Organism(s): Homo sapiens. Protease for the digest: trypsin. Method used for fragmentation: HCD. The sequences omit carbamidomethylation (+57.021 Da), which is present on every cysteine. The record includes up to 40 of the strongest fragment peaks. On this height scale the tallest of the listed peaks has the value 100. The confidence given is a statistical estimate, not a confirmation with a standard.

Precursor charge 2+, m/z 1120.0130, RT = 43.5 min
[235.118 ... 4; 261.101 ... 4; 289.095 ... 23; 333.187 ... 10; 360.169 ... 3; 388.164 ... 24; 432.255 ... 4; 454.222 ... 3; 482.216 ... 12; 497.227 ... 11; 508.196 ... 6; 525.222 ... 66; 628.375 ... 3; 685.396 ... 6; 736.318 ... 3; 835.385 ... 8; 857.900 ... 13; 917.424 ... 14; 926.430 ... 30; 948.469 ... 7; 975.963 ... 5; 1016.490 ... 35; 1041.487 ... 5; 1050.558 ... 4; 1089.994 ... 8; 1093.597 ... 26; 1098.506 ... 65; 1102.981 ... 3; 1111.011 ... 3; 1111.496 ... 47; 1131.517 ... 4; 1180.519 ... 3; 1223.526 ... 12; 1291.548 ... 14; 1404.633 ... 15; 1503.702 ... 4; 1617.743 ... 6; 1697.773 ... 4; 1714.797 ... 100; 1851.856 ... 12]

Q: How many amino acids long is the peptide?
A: A total of 20 residues.

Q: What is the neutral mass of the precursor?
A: From (m/z − 1.00728) × 2 we get 2238.011 Da.

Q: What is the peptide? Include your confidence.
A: [Carbamyl]-NMVHPNVICDGCNGPVVGTR, probability 0.99

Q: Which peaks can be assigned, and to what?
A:
333.187 y3+
432.255 y4+
628.375 y6+
685.396 y7+
1016.490 y10+
1131.517 y11+
1291.548 y12+
1404.633 y13+
1503.702 y14+
1617.743 y15+
1714.797 y16+
857.900 y16++
1851.856 y17+
926.430 y17++
975.963 y18++
1041.487 y19++
289.095 b2+
388.164 b3+
525.222 b4+
736.318 b6+
835.385 b7+
948.469 b8+
1223.526 b10+
1697.773 y16-NH3+
917.424 y17-H2O++
508.196 b4-NH3+
261.101 a2+
360.169 a3+
497.227 a4+
1111.011 parent-H2O++
1111.496 parent-NH3++
235.118 HP internal

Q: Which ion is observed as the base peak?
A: For m/z 1714.797, the assignment is y16+: the last 16 residues (PNVICDGCNGPVVGTR), charge 1+.

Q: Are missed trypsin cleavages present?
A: There are none.